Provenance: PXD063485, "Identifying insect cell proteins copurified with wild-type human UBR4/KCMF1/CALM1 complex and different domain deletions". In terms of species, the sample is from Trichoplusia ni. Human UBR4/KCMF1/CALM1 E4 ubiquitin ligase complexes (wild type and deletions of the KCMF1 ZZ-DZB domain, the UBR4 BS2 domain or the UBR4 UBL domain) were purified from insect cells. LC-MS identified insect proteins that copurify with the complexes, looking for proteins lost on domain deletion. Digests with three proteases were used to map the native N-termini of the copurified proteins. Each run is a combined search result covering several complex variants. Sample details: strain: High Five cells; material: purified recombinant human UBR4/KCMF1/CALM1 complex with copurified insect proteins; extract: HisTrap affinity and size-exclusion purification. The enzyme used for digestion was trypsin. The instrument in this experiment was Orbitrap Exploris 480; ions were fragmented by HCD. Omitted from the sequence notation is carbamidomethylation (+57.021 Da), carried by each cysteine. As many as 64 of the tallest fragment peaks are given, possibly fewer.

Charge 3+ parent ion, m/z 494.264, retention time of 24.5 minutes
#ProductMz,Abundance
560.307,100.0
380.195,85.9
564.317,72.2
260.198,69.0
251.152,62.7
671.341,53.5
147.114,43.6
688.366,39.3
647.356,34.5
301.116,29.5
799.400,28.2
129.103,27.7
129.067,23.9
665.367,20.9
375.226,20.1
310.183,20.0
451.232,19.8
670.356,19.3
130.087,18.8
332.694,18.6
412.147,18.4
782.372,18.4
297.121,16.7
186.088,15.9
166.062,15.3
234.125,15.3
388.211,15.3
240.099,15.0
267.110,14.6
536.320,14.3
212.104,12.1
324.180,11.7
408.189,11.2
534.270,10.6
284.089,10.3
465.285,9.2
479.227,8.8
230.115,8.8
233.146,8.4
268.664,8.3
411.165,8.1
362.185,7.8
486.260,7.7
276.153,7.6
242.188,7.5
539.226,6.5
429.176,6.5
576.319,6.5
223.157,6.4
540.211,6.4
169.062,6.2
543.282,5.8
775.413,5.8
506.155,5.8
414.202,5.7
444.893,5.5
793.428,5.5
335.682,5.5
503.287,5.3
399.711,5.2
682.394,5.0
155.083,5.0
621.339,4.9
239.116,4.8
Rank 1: LHELATQQGQDLK
Confidence in the match: 99%
Mods: none
Formula: C63H105N19O22
Monoisotopic mass: 1479.7682 Da
Share of listed intensity explained: 76%
Backbone bonds with an ion: 10 of 12
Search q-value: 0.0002
Protein match: Integrin-linked protein kinase (LOC113497766, A0A7E5VY61)
Protein positions: 148-160
Organism: Trichoplusia ni
Precursor neutral mass: 1479.770 Da
Stretches of unproven order: L1-H2, L4-A5
Ion assignments:
  129.103 y1-H2O
  130.087 y1-NH3
  147.114 y1
  186.088 int QG
  212.104 int TQ-H2O
  223.157 a2
  230.115 int TQ
  239.116 int HE-CO
  242.188 y2-H2O
  251.152 b2
  260.198 y2
  267.110 int HE
  301.116 int GQD
  324.180 b6-H2O²⁺
  335.682 y6-H2O²⁺
  362.185 b3-H2O
  375.226 y3
  380.195 b3
  388.211 b7-H2O²⁺
  399.711 y7-H2O²⁺
  414.202 int GQDL
  429.176 int QGQD
  451.232 int HELA
  486.260 y4-NH3
  503.287 y4
  536.320 a5
  543.282 y5-NH3
  560.307 y5
  564.317 b5
  647.356 b6-H2O
  665.367 b6
  670.356 y6-H2O
  671.341 y6-NH3
  688.366 y6
  775.413 b7-H2O
  793.428 b7
  799.400 y7-NH3